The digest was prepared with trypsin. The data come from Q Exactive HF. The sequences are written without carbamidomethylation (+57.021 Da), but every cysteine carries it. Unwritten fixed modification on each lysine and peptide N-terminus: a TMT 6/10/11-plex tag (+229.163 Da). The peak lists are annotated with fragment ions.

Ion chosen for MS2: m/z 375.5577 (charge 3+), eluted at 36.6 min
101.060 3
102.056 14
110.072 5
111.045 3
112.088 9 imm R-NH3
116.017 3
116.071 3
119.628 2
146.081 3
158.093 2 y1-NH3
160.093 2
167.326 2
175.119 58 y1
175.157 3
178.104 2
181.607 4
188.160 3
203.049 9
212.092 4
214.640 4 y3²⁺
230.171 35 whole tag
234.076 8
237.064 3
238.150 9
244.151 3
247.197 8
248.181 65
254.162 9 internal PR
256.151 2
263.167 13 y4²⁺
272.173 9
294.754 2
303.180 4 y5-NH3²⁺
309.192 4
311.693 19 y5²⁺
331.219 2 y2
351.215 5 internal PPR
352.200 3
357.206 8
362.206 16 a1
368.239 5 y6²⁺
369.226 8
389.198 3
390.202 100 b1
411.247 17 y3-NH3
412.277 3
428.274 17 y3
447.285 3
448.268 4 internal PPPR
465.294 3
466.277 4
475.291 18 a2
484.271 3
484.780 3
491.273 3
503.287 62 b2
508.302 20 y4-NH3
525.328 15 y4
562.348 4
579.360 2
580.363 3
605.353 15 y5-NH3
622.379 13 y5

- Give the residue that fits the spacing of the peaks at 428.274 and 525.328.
  The match is proline (P): gap 97.054, residue mass 97.053.

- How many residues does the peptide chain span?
  7 amino acid residues.

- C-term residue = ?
  R = arginine.

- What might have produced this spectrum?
  - CLPPPRR (99%)

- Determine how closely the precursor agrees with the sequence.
  Calculated m/z: 375.5569; error: +2.3 ppm.

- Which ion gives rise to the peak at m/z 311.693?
  You are looking at y5²⁺ at m/z 311.693, which corresponds to the last 5 residues (PPPRR), charge 2+.